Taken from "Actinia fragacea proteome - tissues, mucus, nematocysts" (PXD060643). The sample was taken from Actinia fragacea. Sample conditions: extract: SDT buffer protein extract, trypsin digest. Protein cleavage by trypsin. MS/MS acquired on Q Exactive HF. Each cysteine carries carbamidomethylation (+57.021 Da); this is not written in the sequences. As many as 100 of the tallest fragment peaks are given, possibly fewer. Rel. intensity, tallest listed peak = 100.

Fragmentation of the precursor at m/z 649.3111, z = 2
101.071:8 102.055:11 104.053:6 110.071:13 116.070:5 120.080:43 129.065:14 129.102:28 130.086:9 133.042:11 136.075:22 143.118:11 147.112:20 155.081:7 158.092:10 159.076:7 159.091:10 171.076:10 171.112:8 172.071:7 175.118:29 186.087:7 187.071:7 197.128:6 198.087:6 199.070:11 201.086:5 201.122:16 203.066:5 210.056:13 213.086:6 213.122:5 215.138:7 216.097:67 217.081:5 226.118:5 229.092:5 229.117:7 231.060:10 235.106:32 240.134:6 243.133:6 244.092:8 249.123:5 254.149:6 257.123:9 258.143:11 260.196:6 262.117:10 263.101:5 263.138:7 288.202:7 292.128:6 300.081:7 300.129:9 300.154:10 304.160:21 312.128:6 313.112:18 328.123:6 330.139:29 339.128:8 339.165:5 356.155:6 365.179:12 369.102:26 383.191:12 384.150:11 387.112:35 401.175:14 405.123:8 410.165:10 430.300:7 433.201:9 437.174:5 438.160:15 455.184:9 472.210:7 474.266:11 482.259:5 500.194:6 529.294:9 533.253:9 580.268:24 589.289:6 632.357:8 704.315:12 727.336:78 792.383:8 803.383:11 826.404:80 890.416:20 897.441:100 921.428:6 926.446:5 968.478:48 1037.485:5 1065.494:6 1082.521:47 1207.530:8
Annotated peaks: 102.055: Imm-E, 120.080: Imm-F, 143.118: int(AV-28), 158.092: y1-17, 171.112: int(AV), 175.118: y1, 186.087: int(NA), 198.087: b2-18, 199.070: b2-17, 216.097: b2, 229.092: int(NN), 257.123: int(NAA), 300.129: int(NNA), 304.160: y2, 312.128: b3-18, 313.112: b3-17, 330.139: b3, 384.150: b4-17, 401.175: b4, 433.201: y3, 455.184: b5-17, 472.210: b5, 533.253: y9-17(2+), 580.268: y4, 727.336: y5, 826.404: y6, 897.441: y7, 968.478: y8, 1065.494: y9-17, 1082.521: y9
Candidate: TNNAAVFFEER (high)
Mass error: -1.7 ppm
Protein match: Stress-induced-phosphoprotein 1 (LOC116296946, A0A6P8I070)
Position in protein: 273-283
Termini: one end was not made by the enzyme
Order not fixed by the main ion series: T1-N2